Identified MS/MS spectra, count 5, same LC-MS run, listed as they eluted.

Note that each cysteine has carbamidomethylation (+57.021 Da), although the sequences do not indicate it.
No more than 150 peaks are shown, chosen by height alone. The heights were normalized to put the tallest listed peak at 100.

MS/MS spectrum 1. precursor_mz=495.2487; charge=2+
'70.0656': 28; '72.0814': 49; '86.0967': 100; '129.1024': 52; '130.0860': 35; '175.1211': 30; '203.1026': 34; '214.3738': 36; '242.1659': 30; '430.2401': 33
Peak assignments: 175.1211 [y1 +R] | 430.2401 [y4 +PGT] | 203.1026 [b2 +TT] | 70.0656 [imm P] | 86.0967 [imm L/I]
Suggested sequence: TTEDLPGTR [very likely]
Chemical formula: C40H68N12O17
Bonds covered: 3 of 8
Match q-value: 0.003
Residues whose order the peaks leave open: E3-L5, P6-T8

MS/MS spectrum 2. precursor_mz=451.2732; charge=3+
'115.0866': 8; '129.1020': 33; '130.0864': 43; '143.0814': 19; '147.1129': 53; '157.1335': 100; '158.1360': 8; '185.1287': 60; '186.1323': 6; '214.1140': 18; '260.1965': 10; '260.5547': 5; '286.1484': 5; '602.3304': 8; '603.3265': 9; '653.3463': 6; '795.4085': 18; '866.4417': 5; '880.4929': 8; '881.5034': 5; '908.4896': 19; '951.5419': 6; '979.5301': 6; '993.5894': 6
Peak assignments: 147.1129 [y1 +K] | 260.1965 [y2 +I] | 185.1287 [b2 +LA] | 908.4896 [b9] | 979.5301 [b10 +A] | 129.1020 [y1-H2O] | 130.0864 [y1-NH3] | 157.1335 [a2] | 880.4929 [a9] | 951.5419 [a10] | 115.0866 [internal AA-CO] | 143.0814 [internal AA] | 158.1360 [a2 isotope] | 186.1323 [b2 isotope] | 881.5034 [a9 isotope]
Suggested sequence: LAAAVDRPNALIK [very likely]
Chemical formula: C60H106N18O17
Bonds covered: 5 of 12
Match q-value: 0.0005
Residues whose order the peaks leave open: L1-A2, A3-N9

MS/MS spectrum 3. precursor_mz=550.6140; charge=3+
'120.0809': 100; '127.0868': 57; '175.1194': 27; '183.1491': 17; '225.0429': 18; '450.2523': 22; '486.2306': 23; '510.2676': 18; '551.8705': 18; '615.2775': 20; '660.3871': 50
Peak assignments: 175.1194 [y1 +R] | 450.2523 [y3 +QF] | 660.3871 [y5 +PL] | 486.2306 [b4] | 615.2775 [b5 +E] | 120.0809 [b2-NH3 2+]
Suggested sequence: RVDDEFLDPLQFR [very likely]
Chemical formula: C74H112N20O23
Bonds covered: 5 of 12
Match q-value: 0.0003
Residues whose order the peaks leave open: R1-D4, F6-D8, P9-L10, Q11-F12

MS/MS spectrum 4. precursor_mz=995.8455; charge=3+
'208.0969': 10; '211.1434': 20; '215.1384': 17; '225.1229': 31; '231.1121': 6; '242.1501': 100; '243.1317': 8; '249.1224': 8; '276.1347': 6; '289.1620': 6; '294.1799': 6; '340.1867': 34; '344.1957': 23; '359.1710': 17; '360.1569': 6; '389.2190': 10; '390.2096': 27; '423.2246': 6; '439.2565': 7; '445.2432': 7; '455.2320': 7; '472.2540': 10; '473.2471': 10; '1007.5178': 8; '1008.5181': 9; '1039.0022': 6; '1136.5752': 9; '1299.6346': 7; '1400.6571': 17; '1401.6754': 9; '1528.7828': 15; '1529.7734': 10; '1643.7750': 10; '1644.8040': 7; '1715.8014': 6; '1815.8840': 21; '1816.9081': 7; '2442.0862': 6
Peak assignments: 289.1620 [y3 +GGR] | 390.2096 [y4 +T] | 1007.5178 [y9] | 1136.5752 [y10 +E] | 1299.6346 [y11 +Y] | 1528.7828 [y13 +KT] | 1815.8840 [y16 +TAD] | 242.1501 [b2 +IQ] | 389.2190 [b3 +F] | 225.1229 [b2-NH3] | 472.2540 [b4-H2O] | 473.2471 [b4-NH3] | 211.1434 [internal PL] | 215.1384 [internal TI] | 231.1121 [internal FT-H2O] | 243.1317 [internal IE] | 249.1224 [internal FT] | 276.1347 [internal QF] | 340.1867 [internal IEP] | 439.2565 [internal PLEV] | 1008.5181 [y9 isotope] | 1529.7734 [y13 isotope]
Suggested sequence: IQFTIEPLEVTADKTYEFENKVTGGR [very likely]
Chemical formula: C134H209N33O44
Bonds covered: 9 of 25
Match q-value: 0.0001
Residues whose order the peaks leave open: I1-Q2, T4-V10, T11-D13, K14-T15, F18-V22, G24-R26

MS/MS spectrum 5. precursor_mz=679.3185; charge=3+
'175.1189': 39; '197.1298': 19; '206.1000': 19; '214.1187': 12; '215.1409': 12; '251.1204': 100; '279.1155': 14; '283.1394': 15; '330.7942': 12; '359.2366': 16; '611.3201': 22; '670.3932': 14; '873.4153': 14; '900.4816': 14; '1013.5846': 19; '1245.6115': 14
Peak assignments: 175.1189 [y1 +R] | 359.2366 [y3 +AL] | 611.3201 [y5 +HD] | 873.4153 [y7 +FD] | 279.1155 [b2 +MF] | 251.1204 [a2]
Suggested sequence: MFELDGVELEFDHDALR [very likely]
Chemical formula: C90H134N22O30S
Bonds covered: 5 of 16
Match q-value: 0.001
Residues whose order the peaks leave open: M1-F2, E3-E10, F11-D12, H13-D14, A15-L16

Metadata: The sample originates from Microbacterium sp. LEw-1055. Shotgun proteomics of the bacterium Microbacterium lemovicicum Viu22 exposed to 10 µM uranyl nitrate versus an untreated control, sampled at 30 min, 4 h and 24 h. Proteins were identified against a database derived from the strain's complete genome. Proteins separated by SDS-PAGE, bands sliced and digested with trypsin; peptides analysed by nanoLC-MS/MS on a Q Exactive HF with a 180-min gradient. Sample details: strain: Viu22. Peptides were produced with trypsin as the protease. The instrument used was Q Exactive HF.